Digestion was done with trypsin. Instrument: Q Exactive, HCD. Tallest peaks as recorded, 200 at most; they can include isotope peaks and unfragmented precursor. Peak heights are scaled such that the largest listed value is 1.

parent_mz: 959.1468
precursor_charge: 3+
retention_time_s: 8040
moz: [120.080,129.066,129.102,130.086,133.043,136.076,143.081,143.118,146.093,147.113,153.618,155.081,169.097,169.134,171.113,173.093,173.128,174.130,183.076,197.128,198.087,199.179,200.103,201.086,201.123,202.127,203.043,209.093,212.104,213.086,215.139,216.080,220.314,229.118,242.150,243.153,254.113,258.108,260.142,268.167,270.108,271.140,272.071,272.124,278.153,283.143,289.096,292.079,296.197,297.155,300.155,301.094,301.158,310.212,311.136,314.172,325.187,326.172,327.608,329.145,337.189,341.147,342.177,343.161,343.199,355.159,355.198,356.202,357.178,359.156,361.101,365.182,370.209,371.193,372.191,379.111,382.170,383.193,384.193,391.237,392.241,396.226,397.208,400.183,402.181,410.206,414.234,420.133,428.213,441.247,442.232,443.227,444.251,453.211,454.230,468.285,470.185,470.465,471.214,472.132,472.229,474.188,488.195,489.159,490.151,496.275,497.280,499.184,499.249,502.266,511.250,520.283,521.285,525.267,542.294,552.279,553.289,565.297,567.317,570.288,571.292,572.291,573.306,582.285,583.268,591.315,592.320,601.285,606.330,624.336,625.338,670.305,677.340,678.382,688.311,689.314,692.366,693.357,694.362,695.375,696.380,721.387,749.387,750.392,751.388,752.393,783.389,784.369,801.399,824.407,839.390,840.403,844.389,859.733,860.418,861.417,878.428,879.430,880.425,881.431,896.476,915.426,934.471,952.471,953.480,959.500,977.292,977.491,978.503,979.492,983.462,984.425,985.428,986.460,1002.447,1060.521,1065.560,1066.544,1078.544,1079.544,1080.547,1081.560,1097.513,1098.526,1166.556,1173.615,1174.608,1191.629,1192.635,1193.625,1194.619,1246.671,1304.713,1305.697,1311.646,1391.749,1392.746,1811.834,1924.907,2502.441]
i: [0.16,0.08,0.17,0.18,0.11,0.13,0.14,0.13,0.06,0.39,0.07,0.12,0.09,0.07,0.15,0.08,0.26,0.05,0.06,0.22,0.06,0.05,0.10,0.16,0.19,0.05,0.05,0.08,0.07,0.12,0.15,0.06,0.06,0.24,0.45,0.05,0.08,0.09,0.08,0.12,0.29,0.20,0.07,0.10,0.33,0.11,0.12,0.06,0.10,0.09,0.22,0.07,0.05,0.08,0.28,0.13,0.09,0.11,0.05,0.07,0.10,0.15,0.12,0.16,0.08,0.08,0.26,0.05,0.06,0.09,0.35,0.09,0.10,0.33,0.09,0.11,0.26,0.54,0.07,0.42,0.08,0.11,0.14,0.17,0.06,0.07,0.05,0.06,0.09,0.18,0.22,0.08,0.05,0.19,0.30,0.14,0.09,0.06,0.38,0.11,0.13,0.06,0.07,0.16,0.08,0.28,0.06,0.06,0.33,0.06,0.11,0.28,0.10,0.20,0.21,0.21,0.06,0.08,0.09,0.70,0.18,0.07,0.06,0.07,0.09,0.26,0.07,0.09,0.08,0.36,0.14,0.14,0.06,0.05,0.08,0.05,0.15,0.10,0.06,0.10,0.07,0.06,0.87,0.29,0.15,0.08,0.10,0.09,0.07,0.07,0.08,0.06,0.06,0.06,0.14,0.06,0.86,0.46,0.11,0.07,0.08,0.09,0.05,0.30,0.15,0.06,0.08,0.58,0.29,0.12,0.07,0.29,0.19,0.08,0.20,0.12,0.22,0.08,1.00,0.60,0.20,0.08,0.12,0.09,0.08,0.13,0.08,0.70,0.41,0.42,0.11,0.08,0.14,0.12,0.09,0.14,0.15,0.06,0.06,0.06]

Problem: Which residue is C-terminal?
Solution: Lysine, K.

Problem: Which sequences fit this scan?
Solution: AAVEAGAPDGLIQC(cam)MSILTVEGTAELMK
Confidence: very high, 99%

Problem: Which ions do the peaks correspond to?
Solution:
147.113 → y(1)
278.153 → y(2)
391.237 → y(3)
520.283 → y(4)
591.315 → y(5)
692.366 → y(6)
749.387 → y(7)
878.428 → y(8)
977.491 → y(9)
1078.544 → y(10)
1191.629 → y(11)
1304.713 → y(12)
1391.749 → y(13)
143.081 → b(2)
242.150 → b(3)
371.193 → b(4)
442.232 → b(5)
499.249 → b(6)
570.288 → b(7)
839.390 → b(10)
952.471 → b(11)
1065.560 → b(12)
1193.625 → b(13)
129.102 → y(1)-18
130.086 → y(1)-17
260.142 → y(2)-18
502.266 → y(4)-18
573.306 → y(5)-18
860.418 → y(8)-18
1173.615 → y(11)-18
552.279 → b(7)-18
934.471 → b(11)-18
343.199 → a(4)
414.234 → a(5)
542.294 → a(7)
129.066 → internal AG
143.118 → internal AV-28
155.081 → internal TA-18
169.097 → internal AP
171.113 → internal AV
173.093 → internal TA
173.128 → internal SI-28
183.076 → internal EA-18
197.128 → internal LT-18
200.103 → internal AGA
201.086 → internal EA
201.123 → internal SI
213.086 → internal PD
215.139 → internal LT
229.118 → internal VE
258.108 → internal EAG
270.108 → internal PDG
289.096 → internal QC(cam)
292.079 → internal C(cam)M
297.155 → internal AGAP
300.155 → internal AVE
314.172 → internal AEL
329.145 → internal EAGA
341.147 → internal GAPD
357.178 → internal VEAG
359.156 → internal EGTA
361.101 → internal C(cam)MS-18
379.111 → internal C(cam)MS
383.193 → internal PDGL
402.181 → internal IQC(cam)
496.275 → internal PDGLI
624.336 → internal PDGLIQ
133.043 → Imm-C(cam)
174.130 → internal SI-28 iso1
202.127 → internal SI iso1
243.153 → b(3) iso1
301.158 → internal AVE iso1
384.193 → internal PDGL iso1
392.241 → y(3) iso1
497.280 → internal PDGLI iso1
521.285 → y(4) iso1
571.292 → b(7) iso1
572.291 → b(7) iso2
592.320 → y(5) iso1
625.338 → internal PDGLIQ iso1
750.392 → y(7) iso1
861.417 → y(8)-18 iso1
879.430 → y(8) iso1
880.425 → y(8) iso2
881.431 → y(8) iso3
953.480 → b(11) iso1
978.503 → y(9) iso1
1079.544 → y(10) iso1
1080.547 → y(10) iso2
1081.560 → y(10) iso3
1174.608 → y(11)-18 iso1
1192.635 → y(11) iso1
1194.619 → b(13) iso1
1392.746 → y(13) iso1

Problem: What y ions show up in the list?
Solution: y1, y2, y3, y4, y5, y6, y7, y8, y9, y10, y11, y12 and y13.

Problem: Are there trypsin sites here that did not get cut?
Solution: Zero missed sites.

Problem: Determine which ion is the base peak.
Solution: At m/z 1078.544 the ion is y(10), which denotes the last 10 residues (TVEGTAELMK), charge 1+.